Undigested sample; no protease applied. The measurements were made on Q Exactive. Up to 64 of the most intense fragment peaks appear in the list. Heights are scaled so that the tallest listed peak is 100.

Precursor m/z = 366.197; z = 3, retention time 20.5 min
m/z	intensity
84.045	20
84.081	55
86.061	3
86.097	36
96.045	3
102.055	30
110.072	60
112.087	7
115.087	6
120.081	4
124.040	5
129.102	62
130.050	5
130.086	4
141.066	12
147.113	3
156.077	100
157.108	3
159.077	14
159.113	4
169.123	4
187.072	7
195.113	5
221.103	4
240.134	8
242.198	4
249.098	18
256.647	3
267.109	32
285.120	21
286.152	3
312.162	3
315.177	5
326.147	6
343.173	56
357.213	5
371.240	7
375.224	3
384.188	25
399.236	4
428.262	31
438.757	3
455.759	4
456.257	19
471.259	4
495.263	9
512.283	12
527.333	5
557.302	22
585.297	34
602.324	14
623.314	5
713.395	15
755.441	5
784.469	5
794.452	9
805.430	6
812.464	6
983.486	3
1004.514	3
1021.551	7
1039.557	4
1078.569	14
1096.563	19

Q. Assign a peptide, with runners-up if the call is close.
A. GERIEKVEH
Certainty: 0.99

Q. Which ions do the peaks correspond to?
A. 156.077 -> y1 +H, 285.120 -> y2 +E, 384.188 -> y3 +V, 512.283 -> y4 +K, 256.647 -> y4^2, 455.759 -> y7^2 +RIE, 1039.557 -> y8 +E, 187.072 -> b2 +GE, 343.173 -> b3 +R, 456.257 -> b4 +I, 585.297 -> b5 +E, 713.395 -> b6 +K, 812.464 -> b7 +V, 471.259 -> b8^2 +E, 267.109 -> y2-H2O, 623.314 -> y5-H2O, 312.162 -> y5-H2O^2, 1021.551 -> y8-H2O, 326.147 -> b3-NH3, 794.452 -> b7-H2O, 159.077 -> a2, 315.177 -> a3, 428.262 -> a4, 557.302 -> a5, 784.469 -> a7, 286.152 -> ER internal, 357.213 -> EKV internal, 399.236 -> ERI internal, 527.333 -> RIEK internal, 84.045 -> Imm-E-H2O, 84.081 -> Imm-K-NH3, 86.097 -> Imm-L/I, 102.055 -> Imm-E, 110.072 -> Imm-H, 112.087 -> Imm-R-NH3

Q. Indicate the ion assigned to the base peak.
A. The signal at m/z 156.077 corresponds to y1, namely the last residue (H), charge 1+.